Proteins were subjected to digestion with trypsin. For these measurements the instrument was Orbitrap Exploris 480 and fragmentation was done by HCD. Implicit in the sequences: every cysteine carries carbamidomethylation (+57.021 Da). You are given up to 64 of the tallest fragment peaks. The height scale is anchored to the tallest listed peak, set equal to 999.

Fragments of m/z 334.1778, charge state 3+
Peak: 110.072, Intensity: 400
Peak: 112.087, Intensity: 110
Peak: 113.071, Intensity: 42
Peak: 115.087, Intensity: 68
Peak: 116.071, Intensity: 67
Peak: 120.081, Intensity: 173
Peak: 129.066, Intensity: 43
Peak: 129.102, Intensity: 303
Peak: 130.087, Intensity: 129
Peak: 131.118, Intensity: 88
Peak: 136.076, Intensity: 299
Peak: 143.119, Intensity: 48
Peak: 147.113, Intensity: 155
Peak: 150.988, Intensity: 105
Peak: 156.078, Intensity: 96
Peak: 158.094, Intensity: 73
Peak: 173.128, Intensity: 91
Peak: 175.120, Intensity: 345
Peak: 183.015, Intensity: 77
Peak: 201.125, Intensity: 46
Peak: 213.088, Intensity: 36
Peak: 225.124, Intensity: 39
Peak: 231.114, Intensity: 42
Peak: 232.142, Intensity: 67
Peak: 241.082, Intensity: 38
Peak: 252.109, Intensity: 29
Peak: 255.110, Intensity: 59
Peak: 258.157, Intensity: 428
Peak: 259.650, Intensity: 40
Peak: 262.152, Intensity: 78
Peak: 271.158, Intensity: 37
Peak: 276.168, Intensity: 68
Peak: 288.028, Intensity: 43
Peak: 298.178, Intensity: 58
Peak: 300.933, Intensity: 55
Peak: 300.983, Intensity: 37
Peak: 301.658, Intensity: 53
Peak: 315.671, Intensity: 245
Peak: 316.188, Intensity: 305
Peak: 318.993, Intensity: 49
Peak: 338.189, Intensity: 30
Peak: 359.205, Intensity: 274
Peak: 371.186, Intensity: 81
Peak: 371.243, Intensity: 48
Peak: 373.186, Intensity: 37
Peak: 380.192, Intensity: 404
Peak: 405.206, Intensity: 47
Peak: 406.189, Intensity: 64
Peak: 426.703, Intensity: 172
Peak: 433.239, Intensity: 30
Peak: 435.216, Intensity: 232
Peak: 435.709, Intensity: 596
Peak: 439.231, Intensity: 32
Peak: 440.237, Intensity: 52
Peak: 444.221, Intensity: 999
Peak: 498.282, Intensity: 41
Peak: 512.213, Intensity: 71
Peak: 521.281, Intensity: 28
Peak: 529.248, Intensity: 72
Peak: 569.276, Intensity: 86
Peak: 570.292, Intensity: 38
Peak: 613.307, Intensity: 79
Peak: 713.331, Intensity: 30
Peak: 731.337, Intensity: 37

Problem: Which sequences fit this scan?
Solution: IQEDRPSR
Chance of being right: 0.99

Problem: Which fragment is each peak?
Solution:
112.087,imm. R-NH3
158.094,y1-NH3
175.120,y1
225.124,b2-NH3
258.157,y4(2+)
262.152,y2
315.671,y5(2+)
359.205,y3
380.192,y6(2+)
435.216,y7-H2O(2+)
435.709,y7-NH3(2+)
444.221,y7(2+)
498.282,y4-NH3
613.307,y5-NH3

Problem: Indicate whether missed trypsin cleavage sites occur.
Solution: Zero.